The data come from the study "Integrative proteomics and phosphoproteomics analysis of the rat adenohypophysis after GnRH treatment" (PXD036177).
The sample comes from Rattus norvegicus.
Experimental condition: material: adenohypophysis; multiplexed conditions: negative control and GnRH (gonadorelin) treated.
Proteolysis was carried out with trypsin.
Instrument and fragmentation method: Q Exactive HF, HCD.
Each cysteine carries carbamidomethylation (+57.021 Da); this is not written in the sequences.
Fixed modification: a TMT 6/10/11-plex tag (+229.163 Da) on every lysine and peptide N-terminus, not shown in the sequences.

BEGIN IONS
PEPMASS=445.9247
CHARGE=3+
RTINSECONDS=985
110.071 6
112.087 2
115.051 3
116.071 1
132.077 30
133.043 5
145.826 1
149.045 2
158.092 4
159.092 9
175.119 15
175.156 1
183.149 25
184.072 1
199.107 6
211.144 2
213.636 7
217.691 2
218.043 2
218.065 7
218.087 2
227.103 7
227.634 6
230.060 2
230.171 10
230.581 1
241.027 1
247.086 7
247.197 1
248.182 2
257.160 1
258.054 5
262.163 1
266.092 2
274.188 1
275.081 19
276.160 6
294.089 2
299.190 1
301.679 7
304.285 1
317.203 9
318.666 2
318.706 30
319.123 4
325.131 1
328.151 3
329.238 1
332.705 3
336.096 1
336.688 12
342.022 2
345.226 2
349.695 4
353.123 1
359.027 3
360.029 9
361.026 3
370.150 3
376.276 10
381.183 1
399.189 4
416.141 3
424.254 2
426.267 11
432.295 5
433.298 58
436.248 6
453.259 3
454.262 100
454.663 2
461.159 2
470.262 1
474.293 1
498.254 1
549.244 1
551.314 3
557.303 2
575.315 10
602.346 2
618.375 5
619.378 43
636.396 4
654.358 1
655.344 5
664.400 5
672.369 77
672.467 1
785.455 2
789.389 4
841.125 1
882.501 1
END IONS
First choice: SHPLPETAVR
Estimated confidence: confident, 99%
Competing matches: none close
PTMs: only the fixed ones | Elemental formula: C56[13C]4H99N16[15N]O17 | Monoisotopic mass: 1334.7509 Da | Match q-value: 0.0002 | Protein: Pre-mRNA-splicing factor SYF1 (Xab2, Q99PK0) | Position in protein: 158-167 | Observed mass: 1334.752 Da | Stretches of unproven order: E6-T7
Peak identities:
175.119,y1
274.188,y2
345.226,y3
575.315,y5
672.369,y6
336.688,y6^2
785.455,y7
882.501,y8
317.203,b1
454.262,b2
227.634,b2^2
551.314,b3
276.160,b3^2
664.400,b4
332.705,b4^2
158.092,y1-NH3
257.160,y2-NH3
557.303,y5-H2O
654.358,y6-H2O
655.344,y6-NH3
436.248,b2-H2O
426.267,a2
183.149,int(PL-CO)
199.107,int(PE-CO)
211.144,int(PL)
227.103,int(PE)
328.151,int(PET)
399.189,int(PETA)
498.254,int(PETAV)
110.071,immonium H
112.087,immonium R-NH3
230.171,tag ion